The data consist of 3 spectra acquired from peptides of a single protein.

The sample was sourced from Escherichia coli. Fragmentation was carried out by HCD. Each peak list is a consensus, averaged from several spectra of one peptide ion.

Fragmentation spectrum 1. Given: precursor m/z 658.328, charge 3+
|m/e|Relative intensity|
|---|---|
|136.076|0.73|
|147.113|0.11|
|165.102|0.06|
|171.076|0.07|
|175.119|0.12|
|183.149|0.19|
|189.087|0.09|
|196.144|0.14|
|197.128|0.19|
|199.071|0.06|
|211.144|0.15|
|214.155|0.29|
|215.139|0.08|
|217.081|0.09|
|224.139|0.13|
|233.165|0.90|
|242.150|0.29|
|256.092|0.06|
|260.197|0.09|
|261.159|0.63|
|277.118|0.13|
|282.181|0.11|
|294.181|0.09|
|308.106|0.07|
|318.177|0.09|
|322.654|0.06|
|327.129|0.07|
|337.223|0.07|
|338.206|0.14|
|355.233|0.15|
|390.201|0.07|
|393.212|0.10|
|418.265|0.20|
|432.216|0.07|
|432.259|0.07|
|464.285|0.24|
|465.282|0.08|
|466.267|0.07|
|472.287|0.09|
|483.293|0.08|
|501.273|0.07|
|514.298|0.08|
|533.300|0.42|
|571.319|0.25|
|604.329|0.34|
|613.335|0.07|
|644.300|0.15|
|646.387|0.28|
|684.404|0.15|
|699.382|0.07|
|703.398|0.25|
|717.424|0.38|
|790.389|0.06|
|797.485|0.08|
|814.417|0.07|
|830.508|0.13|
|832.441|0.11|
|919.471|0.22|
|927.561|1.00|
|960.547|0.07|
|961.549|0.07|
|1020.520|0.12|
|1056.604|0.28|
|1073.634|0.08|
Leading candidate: QLLQFC[+57.0215]YTSEVADSALK (very strong, 99%)
What each peak is: 136.08 = imm(Y), 147.11 = y1, 214.16 = a2, 224.14 = b2-18, 242.15 = b2, 260.20 = y2, 337.22 = b3-18, 338.21 = b3-17, 355.23 = b3, 418.27 = y4, 465.28 = b4-18, 466.27 = b4-17, 483.29 = b4, 604.33 = y6, 613.34 = b5-17, 703.40 = y7, 790.39 = b6, 832.44 = y8, 919.47 = y9, 1020.52 = y10

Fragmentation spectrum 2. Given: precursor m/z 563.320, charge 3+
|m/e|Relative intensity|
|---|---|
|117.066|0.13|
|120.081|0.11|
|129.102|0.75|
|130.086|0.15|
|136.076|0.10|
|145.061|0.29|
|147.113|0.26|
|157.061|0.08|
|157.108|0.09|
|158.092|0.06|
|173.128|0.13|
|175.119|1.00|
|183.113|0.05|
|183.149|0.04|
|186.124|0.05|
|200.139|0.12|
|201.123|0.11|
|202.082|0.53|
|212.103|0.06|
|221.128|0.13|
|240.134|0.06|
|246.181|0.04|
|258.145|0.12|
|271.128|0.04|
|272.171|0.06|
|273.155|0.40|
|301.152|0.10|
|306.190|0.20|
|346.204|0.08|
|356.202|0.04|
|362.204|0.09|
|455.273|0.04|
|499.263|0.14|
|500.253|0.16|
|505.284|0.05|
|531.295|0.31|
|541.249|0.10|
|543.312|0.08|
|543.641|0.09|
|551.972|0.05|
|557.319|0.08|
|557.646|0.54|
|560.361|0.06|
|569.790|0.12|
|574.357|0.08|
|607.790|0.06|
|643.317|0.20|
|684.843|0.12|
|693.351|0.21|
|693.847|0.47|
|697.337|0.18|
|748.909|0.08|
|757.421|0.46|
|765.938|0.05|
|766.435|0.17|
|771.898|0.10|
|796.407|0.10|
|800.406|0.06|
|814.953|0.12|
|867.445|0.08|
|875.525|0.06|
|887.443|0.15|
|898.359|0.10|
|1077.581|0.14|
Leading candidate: RAQVRPLAVGVHNDR (very strong, 99%)
What each peak is: 157.11 = y1-18, 158.09 = y1-17, 175.12 = y1, 271.13 = y4^2+, 306.19 = b5^2+, 346.20 = b6-17^2+, 356.20 = b3, 455.27 = b4, 541.25 = y4, 557.32 = p-18^3+, 557.65 = p-17^3+, 574.36 = b11^2+, 697.34 = y6, 748.91 = b14-17^2+, 757.42 = b14^2+, 796.41 = y7, 867.45 = y8, 875.53 = b8-17, 1077.58 = y10

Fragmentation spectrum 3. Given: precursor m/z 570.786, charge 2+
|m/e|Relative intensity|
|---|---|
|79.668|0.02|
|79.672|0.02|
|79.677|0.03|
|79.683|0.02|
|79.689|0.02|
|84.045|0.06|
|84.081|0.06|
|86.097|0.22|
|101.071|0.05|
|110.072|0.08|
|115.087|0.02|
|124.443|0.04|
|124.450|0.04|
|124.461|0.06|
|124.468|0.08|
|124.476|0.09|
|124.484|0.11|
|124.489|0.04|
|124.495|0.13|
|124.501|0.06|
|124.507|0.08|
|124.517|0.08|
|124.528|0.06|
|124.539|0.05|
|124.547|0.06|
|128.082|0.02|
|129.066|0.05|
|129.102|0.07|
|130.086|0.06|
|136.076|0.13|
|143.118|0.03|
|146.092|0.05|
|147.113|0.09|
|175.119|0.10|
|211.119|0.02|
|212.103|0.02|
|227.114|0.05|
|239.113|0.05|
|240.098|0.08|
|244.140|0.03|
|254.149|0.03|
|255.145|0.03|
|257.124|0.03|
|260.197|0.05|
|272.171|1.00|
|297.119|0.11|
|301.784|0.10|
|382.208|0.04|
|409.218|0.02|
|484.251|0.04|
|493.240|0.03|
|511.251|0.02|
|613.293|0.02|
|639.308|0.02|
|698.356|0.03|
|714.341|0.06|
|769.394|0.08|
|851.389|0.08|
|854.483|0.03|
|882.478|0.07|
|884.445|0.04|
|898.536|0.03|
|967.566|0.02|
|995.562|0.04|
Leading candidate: QQGLTEPDPR (very strong, 99%)
What each peak is: 84.05 = imm(E-18), 86.10 = imm(L/I), 101.07 = a1, 175.12 = y1, 239.11 = b2-18, 240.10 = b2-17, 255.15 = y2-17, 257.12 = b2, 272.17 = y2, 297.12 = b3-17, 409.22 = b4-18, 484.25 = y4, 511.25 = b5-17, 613.29 = y5, 639.31 = b6-18, 714.34 = y6, 851.39 = b8-18, 884.45 = y8

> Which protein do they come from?
Bifunctional aspartokinase/homoserine dehydrogenase 2 (metL, P00562).

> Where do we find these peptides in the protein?
RAQVRPLAVGVHNDR (343-357), QLLQFCYTSEVADSALK (358-374), QQGLTEPDPR (656-665).

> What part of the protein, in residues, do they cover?
Coverage by residue: 42 of 810 (5%).